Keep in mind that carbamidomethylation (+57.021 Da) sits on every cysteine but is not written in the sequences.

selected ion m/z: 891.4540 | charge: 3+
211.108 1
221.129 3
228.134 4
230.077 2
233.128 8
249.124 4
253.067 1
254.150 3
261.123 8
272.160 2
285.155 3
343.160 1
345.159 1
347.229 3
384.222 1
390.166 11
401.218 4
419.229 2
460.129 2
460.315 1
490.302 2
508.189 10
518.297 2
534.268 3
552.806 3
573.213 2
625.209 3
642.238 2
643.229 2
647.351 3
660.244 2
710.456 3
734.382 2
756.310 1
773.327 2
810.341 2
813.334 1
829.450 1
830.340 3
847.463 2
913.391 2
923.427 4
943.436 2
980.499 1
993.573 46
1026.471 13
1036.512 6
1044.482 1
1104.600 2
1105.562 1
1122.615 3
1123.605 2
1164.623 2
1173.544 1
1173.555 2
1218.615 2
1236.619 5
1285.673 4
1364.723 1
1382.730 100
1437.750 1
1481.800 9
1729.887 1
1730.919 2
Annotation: b_2-NH3 (211.108), internal TF-CO (221.129), b_2 (228.134), internal ND (230.077), internal PY-CO (233.128), internal TF (249.124), internal GIT-H2O (254.150), internal PY (261.123), internal GIT (272.160), b_3 (343.160), y_3 (347.229), internal PYE (390.166), internal GITF (419.229), internal NDDD (460.129), y_4 (460.315), internal PGEHL (534.268), y_10-H2O^2 (552.806), b_5 (573.213), b_6-H2O (642.238), b_6-NH3 (643.229), internal PGEHLI (647.351), b_6 (660.244), y_6 (710.456), b_7-NH3 (756.310), b_7 (773.327), b_8-NH3 (813.334), b_8 (830.340), b_9 (943.436), y_9 (993.573), b_10-H2O (1026.471), b_10 (1044.482), y_10-H2O (1104.600), y_10 (1122.615), b_11-H2O (1173.544), y_11 (1285.673), y_12-H2O (1364.723), y_12 (1382.730), y_13 (1481.800)
Peptide: INDDDSLGITFVPYEPGEHLISIK 99%
Modifications: none; Chemical formula: C121H186N28O40; Monoisotopic mass: 2671.3381 Da; Intensity explained: 80%; Cleavages seen: 16 of 23; From protein: Calponin-homology (CH) domain-containing protein (NEMVEDRAFT_v1g239614, A7RNL3); Residues: 2203-2226; Species: Nematostella vectensis; Measured neutral mass: 2671.340 Da

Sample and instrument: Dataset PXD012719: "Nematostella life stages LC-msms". The sample comes from Nematostella vectensis. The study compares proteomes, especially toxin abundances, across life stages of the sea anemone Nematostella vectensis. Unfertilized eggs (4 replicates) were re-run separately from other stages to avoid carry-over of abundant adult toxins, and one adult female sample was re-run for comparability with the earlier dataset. Protease used: trypsin. The instrument was Q Exactive. Fragment peaks have been charge-reduced to 1+ wherever their charge could be determined.